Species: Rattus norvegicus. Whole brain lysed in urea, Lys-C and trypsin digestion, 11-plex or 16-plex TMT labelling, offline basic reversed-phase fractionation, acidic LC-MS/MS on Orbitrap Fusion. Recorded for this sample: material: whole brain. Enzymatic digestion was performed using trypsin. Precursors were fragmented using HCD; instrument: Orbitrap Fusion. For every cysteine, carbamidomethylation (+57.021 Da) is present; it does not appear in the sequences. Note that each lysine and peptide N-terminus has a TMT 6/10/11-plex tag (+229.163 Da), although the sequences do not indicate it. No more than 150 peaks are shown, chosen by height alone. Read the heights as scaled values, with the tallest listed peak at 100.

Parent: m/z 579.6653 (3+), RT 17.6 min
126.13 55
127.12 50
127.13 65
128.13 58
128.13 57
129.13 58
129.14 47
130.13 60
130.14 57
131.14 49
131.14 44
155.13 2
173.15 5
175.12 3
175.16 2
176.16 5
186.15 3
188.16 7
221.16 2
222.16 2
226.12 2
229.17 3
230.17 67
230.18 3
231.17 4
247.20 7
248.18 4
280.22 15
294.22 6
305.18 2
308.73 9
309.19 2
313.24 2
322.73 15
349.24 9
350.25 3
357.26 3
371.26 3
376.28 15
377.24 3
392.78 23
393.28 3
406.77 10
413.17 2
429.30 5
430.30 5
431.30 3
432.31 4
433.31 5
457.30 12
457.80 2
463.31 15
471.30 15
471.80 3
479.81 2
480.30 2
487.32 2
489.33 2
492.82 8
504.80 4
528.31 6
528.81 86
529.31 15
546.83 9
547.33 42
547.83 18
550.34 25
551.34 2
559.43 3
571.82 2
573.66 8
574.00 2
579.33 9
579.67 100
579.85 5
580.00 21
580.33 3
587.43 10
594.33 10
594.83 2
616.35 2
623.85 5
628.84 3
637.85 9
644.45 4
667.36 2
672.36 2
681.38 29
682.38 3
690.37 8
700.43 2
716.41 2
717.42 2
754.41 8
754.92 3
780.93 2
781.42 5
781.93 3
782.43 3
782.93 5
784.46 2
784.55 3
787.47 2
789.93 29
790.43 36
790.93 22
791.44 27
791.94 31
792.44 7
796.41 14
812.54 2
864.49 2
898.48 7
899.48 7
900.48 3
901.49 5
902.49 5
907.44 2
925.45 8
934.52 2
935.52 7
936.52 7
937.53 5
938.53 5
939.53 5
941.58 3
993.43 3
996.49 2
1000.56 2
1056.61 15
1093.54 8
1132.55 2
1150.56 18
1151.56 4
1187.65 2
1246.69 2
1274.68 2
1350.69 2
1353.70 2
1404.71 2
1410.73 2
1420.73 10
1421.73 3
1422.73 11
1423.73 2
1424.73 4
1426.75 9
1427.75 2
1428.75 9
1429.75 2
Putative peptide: KGPAEDMSSK
Posterior probability: 99%
Not ruled out: n/a
Formula: C66[13C]12H132N15[15N]3O23S
Calculated monoisotopic mass: 1735.9747 Da
Explained intensity: 66%
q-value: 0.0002
Protein match: Cytoskeleton-associated protein 5 (Ckap5, A0A8I6ALB1)
Order not fixed by the main ion series: none
Peak labels: [(376.28, "y1"), (463.31, "y2"), (550.34, "y3"), (681.38, "y4"), (796.41, "y5"), (925.45, "y6"), (996.49, "y7"), (1093.54, "y8"), (1150.56, "y9"), (587.43, "b1"), (294.22, "b1^2"), (644.45, "b2"), (322.73, "b2^2"), (371.26, "b3^2"), (812.54, "b4"), (406.77, "b4^2"), (941.58, "b5"), (471.30, "b5^2"), (1056.61, "b6"), (528.81, "b6^2"), (1187.65, "b7"), (594.33, "b7^2"), (1274.68, "b8"), (637.85, "b8^2"), (907.44, "y6-H2O"), (1132.55, "y9-H2O"), (628.84, "b8-H2O^2"), (672.36, "b9-H2O^2"), (559.43, "a1"), (784.55, "a4"), (1246.69, "a8"), (573.66, "p-H2O^3"), (579.67, "p^3"), (226.12, "int. GPA"), (413.17, "int. PAED"), (230.17, "intact tag"), (126.13, "reporter"), (127.12, "reporter"), (127.13, "reporter"), (128.13, "reporter"), (128.13, "reporter"), (129.13, "reporter"), (129.14, "reporter"), (130.13, "reporter"), (130.14, "reporter"), (131.14, "reporter"), (131.14, "reporter"), (231.17, "intact tag isotope"), (471.80, "b5^2 isotope"), (529.31, "b6^2 isotope"), (551.34, "y3 isotope"), (574.00, "p-H2O^3 isotope"), (580.00, "p^3 isotope"), (580.33, "p^3 2nd isotope"), (594.83, "b7^2 isotope"), (682.38, "y4 isotope"), (1151.56, "y9 isotope")]